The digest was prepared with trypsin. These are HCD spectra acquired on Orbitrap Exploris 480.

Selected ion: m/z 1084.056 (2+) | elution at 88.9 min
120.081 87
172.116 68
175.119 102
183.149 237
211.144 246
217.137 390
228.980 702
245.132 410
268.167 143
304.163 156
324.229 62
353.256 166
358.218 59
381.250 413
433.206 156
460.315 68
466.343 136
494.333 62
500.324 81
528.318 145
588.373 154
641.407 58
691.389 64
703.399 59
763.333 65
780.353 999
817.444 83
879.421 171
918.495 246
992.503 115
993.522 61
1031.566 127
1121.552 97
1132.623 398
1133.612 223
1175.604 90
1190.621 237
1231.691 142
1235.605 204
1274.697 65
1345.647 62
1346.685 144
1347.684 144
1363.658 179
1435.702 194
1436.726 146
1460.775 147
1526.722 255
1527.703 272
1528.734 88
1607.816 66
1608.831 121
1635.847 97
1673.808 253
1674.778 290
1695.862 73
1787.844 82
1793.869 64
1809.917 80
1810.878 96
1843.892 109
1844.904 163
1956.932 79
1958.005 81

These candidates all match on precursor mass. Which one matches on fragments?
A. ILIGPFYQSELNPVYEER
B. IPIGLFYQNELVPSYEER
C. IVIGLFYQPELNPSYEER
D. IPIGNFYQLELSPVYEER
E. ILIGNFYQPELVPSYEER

B, IPIGLFYQNELVPSYEER.

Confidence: 99%
Peaks accounted for:
ion	m/z
y1	175.119
y2	304.163
y3	433.206
y6	780.353
y7	879.421
y8	992.503
y9	1121.552
y10	1235.605
y11	1363.658
y12	1526.722
y13	1673.808
y15	1843.892
b2	211.144
b3	324.229
b4	381.250
b5	494.333
b6	641.407
b10	1175.604
y6-NH3	763.333
y11-H2O	1345.647
a2	183.149
a4	353.256
a5	466.343
internal PIG	268.167
internal PIGLF	528.318
immonium F	120.081
y15 iso1	1844.904
Another precursor seems to contribute: MLIDSFNDVTITNDGATIVK (2+), giving b2 245.132, b3 358.218, y4 460.315, y6 588.373, y7 703.399, y8 817.444, y9 918.495, y11 1132.623, y12 1231.691